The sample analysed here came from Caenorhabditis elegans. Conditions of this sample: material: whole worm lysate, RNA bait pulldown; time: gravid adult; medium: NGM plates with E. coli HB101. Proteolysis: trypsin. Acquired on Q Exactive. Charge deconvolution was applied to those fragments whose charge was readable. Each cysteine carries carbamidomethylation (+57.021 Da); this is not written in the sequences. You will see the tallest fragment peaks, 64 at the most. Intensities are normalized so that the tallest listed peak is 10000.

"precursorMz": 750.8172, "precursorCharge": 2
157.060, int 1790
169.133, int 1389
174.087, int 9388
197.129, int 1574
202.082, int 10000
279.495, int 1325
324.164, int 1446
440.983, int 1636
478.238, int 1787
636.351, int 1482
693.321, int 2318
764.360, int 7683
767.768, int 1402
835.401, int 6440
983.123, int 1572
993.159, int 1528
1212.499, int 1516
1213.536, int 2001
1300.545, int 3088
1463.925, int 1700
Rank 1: NSSDDFAANTAEMK
Chance of being right: 90%
Modifications: none
Chemical formula: C60H93N17O26S
Calculated monoisotopic mass: 1499.6198 Da
Share of listed intensity explained: 64%
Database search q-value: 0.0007
From protein: Probable methylcrotonoyl-CoA carboxylase beta chain, mitochondrial (mccc-2, P34385)
Location: 82-95
Cleavage: one end was not made by the enzyme
Order taken from the database: N1-S2, D4-F6, N9-T10, A11-K14
Interpreted peaks: {"y4": 478.24, "y6": 693.32, "y7": 764.36, "y8": 835.40, "y11": 1212.50, "b2": 202.08, "a2": 174.09}